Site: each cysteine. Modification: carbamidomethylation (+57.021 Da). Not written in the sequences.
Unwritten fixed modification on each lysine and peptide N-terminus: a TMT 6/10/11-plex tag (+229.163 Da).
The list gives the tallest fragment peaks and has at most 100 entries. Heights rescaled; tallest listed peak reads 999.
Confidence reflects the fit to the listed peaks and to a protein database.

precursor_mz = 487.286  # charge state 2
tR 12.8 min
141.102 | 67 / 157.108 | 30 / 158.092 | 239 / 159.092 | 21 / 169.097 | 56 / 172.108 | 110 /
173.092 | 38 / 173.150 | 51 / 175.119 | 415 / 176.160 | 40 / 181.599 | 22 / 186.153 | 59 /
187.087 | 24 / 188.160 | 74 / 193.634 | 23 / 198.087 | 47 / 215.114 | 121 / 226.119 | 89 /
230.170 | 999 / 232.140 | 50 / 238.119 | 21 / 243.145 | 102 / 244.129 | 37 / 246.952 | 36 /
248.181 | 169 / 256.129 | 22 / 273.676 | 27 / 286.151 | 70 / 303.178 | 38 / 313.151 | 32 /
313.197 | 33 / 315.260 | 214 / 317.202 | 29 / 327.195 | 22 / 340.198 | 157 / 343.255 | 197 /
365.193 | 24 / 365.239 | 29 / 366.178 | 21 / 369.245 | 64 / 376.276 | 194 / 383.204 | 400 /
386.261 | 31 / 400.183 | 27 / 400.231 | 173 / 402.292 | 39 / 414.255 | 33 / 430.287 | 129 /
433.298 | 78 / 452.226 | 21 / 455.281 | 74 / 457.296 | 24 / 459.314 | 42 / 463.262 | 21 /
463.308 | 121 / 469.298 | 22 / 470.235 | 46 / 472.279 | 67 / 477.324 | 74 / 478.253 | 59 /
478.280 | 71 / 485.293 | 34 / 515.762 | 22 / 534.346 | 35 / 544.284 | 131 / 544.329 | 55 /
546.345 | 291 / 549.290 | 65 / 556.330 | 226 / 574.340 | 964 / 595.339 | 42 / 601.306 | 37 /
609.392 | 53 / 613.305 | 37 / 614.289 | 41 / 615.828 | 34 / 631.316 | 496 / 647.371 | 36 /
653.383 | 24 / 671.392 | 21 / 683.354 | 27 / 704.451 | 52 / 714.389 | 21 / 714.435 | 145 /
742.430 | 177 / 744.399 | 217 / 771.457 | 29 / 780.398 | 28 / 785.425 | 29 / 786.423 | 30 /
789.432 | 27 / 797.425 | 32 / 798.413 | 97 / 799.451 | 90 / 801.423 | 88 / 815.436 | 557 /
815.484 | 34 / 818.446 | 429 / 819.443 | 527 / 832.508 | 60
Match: LSGSPAGR - 99%
PTMs: only the fixed ones | Chemical formula: C38[13C]4H73N12[15N]O13 | Calculated monoisotopic mass: 972.5555 Da | Intensity explained: 57% | Backbone bonds with an ion: 6 of 7 | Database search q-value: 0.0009 | Species: Rattus norvegicus | Residues the ladder does not order: G3-S4
Peak annotations: 230.17 -> cleaved tag, 574.34 -> b4, 631.32 -> y7, 175.12 -> y1, 383.20 -> y4-NH3, 546.35 -> a4, 158.09 -> y1-NH3, 556.33 -> b4-H2O, 315.26 -> a1, 343.26 -> b1, 742.43 -> b6, 400.23 -> y4, 714.44 -> a6, 544.28 -> y6, 430.29 -> b2, 215.11 -> y2-NH3, 799.45 -> b7, 226.12 -> int PAG, 478.28 -> parent-H2O²⁺, 286.15 -> y3-NH3, 141.10 -> int PA-CO, 169.10 -> int PA, 232.14 -> y2, 470.24 -> y5-NH3, 459.31 -> a3, 614.29 -> y7-NH3, 402.29 -> a2, 303.18 -> y3, 613.31 -> y7-H2O, 313.15 -> int GSPA, 157.11 -> y1-H2O, 771.46 -> a7, 653.38 -> b5-H2O, 256.13 -> int SPA, 469.30 -> b3-H2O, 671.39 -> b5, 238.12 -> int SPA-H2O

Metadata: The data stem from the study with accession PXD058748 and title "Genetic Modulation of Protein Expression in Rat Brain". Source organism: Rattus norvegicus. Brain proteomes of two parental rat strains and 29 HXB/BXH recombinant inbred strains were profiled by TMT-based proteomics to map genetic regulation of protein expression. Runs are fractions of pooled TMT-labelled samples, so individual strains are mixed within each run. Recorded for this sample: material: whole brain. Cleaved with trypsin. Peptides were fragmented with HCD and the spectra were recorded on Orbitrap Fusion.